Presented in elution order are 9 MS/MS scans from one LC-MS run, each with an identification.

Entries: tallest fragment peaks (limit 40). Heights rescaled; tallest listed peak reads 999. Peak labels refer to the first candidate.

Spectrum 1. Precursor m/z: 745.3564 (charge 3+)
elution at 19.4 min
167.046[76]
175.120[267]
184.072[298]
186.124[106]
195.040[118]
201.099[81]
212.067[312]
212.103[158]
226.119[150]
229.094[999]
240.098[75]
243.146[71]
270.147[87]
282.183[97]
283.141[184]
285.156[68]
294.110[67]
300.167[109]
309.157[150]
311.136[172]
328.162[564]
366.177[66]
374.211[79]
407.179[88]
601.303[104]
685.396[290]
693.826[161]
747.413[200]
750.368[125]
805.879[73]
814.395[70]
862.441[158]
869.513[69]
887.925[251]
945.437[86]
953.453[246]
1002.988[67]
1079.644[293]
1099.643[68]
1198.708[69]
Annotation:
175.12 → y1
747.41 → y6
374.21 → y6++
862.44 → y7
693.83 → y12++
750.37 → y13++
814.40 → y14++
887.93 → y15++
953.45 → y16++
1002.99 → y17++
229.09 → b2
328.16 → b3
805.88 → y14-NH3++
212.07 → b2-NH3
311.14 → b3-NH3
201.10 → a2
300.17 → a3
407.18 → int MFQ
ID: NNVMFQIANHSDDSTVRER as its M+1 isotope - very high, 99%
Elemental formula: C91H145N31O33S
Theoretical neutral mass: 2232.0342 Da
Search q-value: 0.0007
Organism: Nitrospira moscoviensis
Order taken from the database: A8-D12, S14-E18

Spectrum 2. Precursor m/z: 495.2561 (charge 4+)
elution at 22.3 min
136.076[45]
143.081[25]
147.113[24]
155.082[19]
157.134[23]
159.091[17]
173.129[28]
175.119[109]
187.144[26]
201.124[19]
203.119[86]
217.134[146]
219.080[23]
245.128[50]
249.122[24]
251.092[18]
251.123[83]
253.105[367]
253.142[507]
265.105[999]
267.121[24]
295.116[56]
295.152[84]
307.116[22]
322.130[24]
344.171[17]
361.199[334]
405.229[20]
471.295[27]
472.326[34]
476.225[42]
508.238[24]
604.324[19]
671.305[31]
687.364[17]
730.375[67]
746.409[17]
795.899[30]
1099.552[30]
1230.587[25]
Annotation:
175.12 → y1
361.20 → y2
476.23 → y3
604.32 → y4
730.38 → y13++
795.90 → y14++
143.08 → b2
344.17 → y2-NH3
159.09 → immonium W
ID: AAPFMSNGDRLAAAKDWR as its M+1 isotope - high, 90%
Elemental formula: C86H133N27O25S
Theoretical neutral mass: 1975.9687 Da
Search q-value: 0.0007
Organism: Nitrospira moscoviensis
Order taken from the database: P3-F4, S6-A14

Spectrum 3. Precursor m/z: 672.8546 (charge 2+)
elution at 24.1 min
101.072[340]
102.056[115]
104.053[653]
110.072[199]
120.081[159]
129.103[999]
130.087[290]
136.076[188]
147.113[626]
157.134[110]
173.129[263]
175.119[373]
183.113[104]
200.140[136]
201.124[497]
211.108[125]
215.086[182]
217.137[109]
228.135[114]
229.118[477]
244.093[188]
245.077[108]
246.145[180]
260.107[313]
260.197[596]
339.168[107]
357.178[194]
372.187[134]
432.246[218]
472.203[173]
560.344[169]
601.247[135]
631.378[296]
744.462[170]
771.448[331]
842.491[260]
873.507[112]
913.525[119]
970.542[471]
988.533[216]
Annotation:
147.11 → y1
260.20 → y2
432.25 → y4
560.34 → y5
631.38 → y6
744.46 → y7
873.51 → y8
988.53 → y9
229.12 → b2
357.18 → b3
472.20 → b4
601.25 → b5
129.10 → y1-H2O
130.09 → y1-NH3
211.11 → b2-H2O
339.17 → b3-H2O
201.12 → a2
200.14 → int AK
244.09 → int QD
245.08 → int DE
372.19 → int AKGD
101.07 → immonium Q
102.06 → immonium E
ID: [Formyl]-SLQDEIAKGDIK - high, 85% / anything else - very low, 15%
Elemental formula: C57H97N15O22
Theoretical neutral mass: 1343.6933 Da
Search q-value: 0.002
Organism: Nitrospira moscoviensis
Order taken from the database: S1-L2, G9-D10

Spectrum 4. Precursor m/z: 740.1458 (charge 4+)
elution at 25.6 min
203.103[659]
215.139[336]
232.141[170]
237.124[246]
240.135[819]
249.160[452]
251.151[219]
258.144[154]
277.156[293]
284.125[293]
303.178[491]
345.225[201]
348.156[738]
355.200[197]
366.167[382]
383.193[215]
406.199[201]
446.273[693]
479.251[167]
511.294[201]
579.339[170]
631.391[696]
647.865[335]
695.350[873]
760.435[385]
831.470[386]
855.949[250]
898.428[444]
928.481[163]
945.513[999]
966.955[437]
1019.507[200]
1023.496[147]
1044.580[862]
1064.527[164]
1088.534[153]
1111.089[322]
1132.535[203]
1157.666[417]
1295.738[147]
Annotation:
232.14 → y2
345.23 → y3
446.27 → y4
631.39 → y6
760.44 → y7
831.47 → y8
945.51 → y9
1044.58 → y10
1157.67 → y11
579.34 → y11++
647.87 → y12++
855.95 → y15++
1111.09 → y20++
203.10 → b2
366.17 → b3
479.25 → b4
1019.51 → b9
928.48 → y9-NH3
348.16 → b3-H2O
215.14 → int TL
240.14 → int EK-H2O
249.16 → int YL-CO
251.15 → int HL
258.14 → int EK
277.16 → int YL
284.13 → int PAD
355.20 → int EKP
383.19 → int PADV
406.20 → int YLE
ID: TTYLEKPADVKETWHLVNAEGKTLGR as its M+1 isotope - very high, 99%
Elemental formula: C132H210N36O41
Theoretical neutral mass: 2955.5454 Da
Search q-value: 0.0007
Organism: Nitrospira moscoviensis
Order taken from the database: E5-K6, P7-D9, V10-K11, E12-W14, G21-K22, G25-R26

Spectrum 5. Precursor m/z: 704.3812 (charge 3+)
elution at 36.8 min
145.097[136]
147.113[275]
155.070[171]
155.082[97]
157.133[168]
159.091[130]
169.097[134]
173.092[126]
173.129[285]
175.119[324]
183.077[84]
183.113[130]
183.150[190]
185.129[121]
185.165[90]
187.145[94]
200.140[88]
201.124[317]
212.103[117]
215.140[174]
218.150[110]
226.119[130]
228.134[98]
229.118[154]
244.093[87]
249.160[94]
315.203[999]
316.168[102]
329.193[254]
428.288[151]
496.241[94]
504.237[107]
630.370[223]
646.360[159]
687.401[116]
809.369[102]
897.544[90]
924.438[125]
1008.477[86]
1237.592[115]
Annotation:
147.11 → y1
218.15 → y2
315.20 → y3
428.29 → y4
646.36 → y6
173.09 → b2
809.37 → b7
1237.59 → b11
200.14 → y2-H2O
201.12 → y2-NH3
155.08 → b2-H2O
496.24 → b9-H2O++
145.10 → a2
157.13 → int LA-CO
169.10 → int PA
185.13 → int LA
229.12 → int VE
ID: TAFRMDSVTVELLAM[Oxidation]LPAK as its M+2 isotope - high, 85% / anything else - very low, 15%
Elemental formula: C93H157N23O28S2
Theoretical neutral mass: 2108.1010 Da
Organism: Nitrospira moscoviensis
Order taken from the database: T1-A2, F3-S7, V8-E11, A14-M15

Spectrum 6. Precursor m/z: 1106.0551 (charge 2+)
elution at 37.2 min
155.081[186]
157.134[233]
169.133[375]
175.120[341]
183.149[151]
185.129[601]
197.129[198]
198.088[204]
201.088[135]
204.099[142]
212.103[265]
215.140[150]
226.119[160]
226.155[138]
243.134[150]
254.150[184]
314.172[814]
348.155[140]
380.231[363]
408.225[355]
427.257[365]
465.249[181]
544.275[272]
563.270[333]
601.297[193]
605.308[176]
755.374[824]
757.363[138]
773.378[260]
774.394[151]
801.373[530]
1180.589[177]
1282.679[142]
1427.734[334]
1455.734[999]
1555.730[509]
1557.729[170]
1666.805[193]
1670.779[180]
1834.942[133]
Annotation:
204.10 → y3
348.16 → y5
544.28 → y7
601.30 → y8
755.37 → y10
1555.73 → y16
1670.78 → y17
185.13 → b2
314.17 → b3
427.26 → b4
1455.73 → b12
157.13 → a2
1427.73 → a12
155.08 → int PG
169.13 → int PV-CO
197.13 → int PV
201.09 → int AE
212.10 → int PGG
215.14 → int EL-CO
243.13 → int EL
254.15 → int GPV
408.23 → int PGGPV
465.25 → int PGGPVG
801.37 → int PWRMTE
ID: LAELLDPWRMTEPGGPVGSAGG as its M+1 isotope - high, 90%
Elemental formula: C97H152N26O31S
Theoretical neutral mass: 2209.0838 Da
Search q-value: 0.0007
Organism: Nitrospira moscoviensis
Order taken from the database: L1-A2, P7-E12, P13-G14, P16-V17, G18-S19, A20-G22

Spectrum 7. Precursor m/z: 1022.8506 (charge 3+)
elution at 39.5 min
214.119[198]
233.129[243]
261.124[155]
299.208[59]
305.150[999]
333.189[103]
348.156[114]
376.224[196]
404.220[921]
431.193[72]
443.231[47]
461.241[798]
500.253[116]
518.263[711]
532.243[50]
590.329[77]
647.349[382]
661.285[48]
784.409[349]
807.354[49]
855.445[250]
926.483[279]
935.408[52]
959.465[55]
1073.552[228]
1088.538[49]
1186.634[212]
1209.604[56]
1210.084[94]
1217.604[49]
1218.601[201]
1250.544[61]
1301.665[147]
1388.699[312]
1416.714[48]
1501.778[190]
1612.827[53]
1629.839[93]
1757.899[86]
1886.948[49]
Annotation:
333.19 → y3
590.33 → y6
647.35 → y7
784.41 → y8
855.45 → y9
926.48 → y10
1073.55 → y11
1186.63 → y12
1301.67 → y13
1388.70 → y14
1501.78 → y15
1629.84 → y16
1757.90 → y17
1886.95 → y18
1088.54 → y21++
1218.60 → y23++
305.15 → b2
404.22 → b3
461.24 → b4
518.26 → b5
1612.83 → y16-NH3
1210.08 → y23-NH3++
443.23 → b4-H2O
500.25 → b5-H2O
376.22 → a3
214.12 → int VGG
233.13 → int PY-CO
261.12 → int PY
348.16 → int PYS
ID: [Formyl]-IYVGGLPYSTTEQQLSDLFAAHGSVASAR - high, 90%
Elemental formula: C136H208N36O45
Theoretical neutral mass: 3065.5094 Da
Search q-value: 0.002
Organism: Nitrospira moscoviensis
Order taken from the database: I1-Y2, P7-Y8, S9-T11, S24-A26, S27-R29

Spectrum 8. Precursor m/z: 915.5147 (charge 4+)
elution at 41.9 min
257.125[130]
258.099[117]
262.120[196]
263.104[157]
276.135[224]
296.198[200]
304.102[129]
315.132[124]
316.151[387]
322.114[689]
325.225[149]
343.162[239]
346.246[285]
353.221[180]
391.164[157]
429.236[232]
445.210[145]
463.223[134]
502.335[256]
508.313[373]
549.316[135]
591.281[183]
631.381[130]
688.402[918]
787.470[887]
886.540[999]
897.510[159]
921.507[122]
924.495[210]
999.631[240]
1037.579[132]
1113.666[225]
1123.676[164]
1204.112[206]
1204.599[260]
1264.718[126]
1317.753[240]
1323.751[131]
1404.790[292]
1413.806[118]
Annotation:
346.25 → y3
502.34 → y5
631.38 → y6
688.40 → y7
787.47 → y8
886.54 → y9
999.63 → y10
1113.67 → y11
1317.75 → y13
1404.79 → y14
1413.81 → y27++
429.24 → b4
921.51 → b16++
296.20 → b3-H2O
257.13 → int QQ
262.12 → int FN
263.10 → int DF
276.14 → int FQ
315.13 → int QAD
316.15 → int SLD
343.16 → int VGEG
391.16 → int DFQ
463.22 → int SLDF
ID: ISLDFQQADITNILRLIAEVSGFNIVVGEGVKAK as its M+1 isotope - high, 85% / anything else - very low, 15%
Elemental formula: C165H273N43O50
Theoretical neutral mass: 3657.0141 Da
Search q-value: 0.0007
Organism: Nitrospira moscoviensis
Order taken from the database: I1-D4, F5-Q7, A8-L16, I17-V20, G22-F23, G30-V31, K32-K34

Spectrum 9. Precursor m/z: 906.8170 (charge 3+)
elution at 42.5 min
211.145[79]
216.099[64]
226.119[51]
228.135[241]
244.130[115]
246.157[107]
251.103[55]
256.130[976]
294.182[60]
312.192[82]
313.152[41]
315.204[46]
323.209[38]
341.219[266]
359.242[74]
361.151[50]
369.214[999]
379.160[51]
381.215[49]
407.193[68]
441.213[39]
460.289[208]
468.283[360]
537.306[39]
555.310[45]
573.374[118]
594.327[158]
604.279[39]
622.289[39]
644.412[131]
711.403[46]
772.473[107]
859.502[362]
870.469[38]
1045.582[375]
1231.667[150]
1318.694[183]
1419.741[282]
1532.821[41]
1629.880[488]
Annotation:
246.16 → y2
359.24 → y3
460.29 → y4
573.37 → y5
644.41 → y6
772.47 → y7
859.50 → y8
1045.58 → y9
1231.67 → y10
1318.69 → y11
1419.74 → y12
1532.82 → y13
1629.88 → y14
256.13 → b2
369.21 → b3
468.28 → b4
555.31 → b5
711.40 → b7
870.47 → y15-H2O++
537.31 → b5-H2O
594.33 → b6-H2O
228.14 → a2
341.22 → a3
211.15 → int PI
216.10 → int SQ
226.12 → int QP
244.13 → int VSG
251.10 → int YS
294.18 → int PIT-H2O
312.19 → int PIT
313.15 → int SQP
361.15 → int YSQ-H2O
379.16 → int YSQ
407.19 → int SGVY
ID: [Formyl]-NLIVSGVYSQPITSWWSQALTLAR - high, 90%
Elemental formula: C125H192N32O36
Theoretical neutral mass: 2717.4177 Da
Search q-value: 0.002
Organism: Nitrospira moscoviensis
Order taken from the database: N1-L2, G6-V7, Y8-Q10, A23-R24

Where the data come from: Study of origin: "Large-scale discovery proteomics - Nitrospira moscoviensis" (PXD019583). The biological material was derived from Nitrospira moscoviensis. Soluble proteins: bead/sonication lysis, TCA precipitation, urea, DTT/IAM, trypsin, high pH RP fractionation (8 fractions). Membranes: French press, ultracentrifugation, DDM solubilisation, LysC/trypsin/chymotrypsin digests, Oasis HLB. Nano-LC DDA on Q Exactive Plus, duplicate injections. Sample details: strain: M-1; genome: NZ_CP011801.1; material: cells; medium: NOB mineral salts medium with nitrite; setting: membrane bioreactor, steady state; extract: membrane protein fraction (DDM solubilised). Protein cleavage by trypsin.